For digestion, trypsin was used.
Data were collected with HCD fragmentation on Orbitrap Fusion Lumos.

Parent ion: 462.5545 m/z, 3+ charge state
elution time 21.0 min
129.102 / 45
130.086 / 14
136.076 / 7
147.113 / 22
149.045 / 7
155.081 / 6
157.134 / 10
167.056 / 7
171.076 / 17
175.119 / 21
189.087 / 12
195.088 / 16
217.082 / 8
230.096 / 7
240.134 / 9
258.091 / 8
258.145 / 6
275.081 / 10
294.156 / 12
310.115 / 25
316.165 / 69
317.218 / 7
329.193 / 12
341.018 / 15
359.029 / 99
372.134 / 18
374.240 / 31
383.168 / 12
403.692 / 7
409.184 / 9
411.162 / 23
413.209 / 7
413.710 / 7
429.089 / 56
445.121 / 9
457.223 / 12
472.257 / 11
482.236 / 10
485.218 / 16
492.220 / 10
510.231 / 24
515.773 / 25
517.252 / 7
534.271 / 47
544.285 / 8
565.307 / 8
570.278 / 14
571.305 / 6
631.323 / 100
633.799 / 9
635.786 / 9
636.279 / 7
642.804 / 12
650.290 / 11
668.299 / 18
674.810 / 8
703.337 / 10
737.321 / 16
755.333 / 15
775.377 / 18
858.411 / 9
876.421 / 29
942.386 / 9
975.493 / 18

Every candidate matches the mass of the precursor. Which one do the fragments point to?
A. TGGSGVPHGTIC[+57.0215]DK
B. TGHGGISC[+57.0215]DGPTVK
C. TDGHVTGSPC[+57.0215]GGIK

Answer C: TDGHVTGSPC[+57.0215]GGIK.

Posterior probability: 99%
Fragment annotation: y1-H2O at 129.102, y1-NH3 at 130.086, y1 at 147.113, a2 at 189.087, int(GH) at 195.088, b2 at 217.082, int(PC[+57.0215]-CO) at 230.096, int(VTG-H2O) at 240.134, int(PC[+57.0215]) at 258.091, int(VTG) at 258.145, int(C[+57.0215]GG) at 275.081, int(GHV) at 294.156, int(DGH) at 310.115, y6^2+ at 316.165, y3 at 317.218, int(PC[+57.0215]GG) at 372.134, y4 at 374.240, a4 at 383.168, int(DGHV) at 409.184, b4 at 411.162, a5 at 482.236, int(PC[+57.0215]GGI) at 485.218, b5-H2O at 492.220, b5 at 510.231, y5 at 534.271, y6 at 631.323, y13-H2O^2+ at 633.799, y13^2+ at 642.804, b7-H2O at 650.290, b7 at 668.299, b8-H2O at 737.321, b8 at 755.333, y8 at 775.377, y9-H2O at 858.411, y9 at 876.421, y10 at 975.493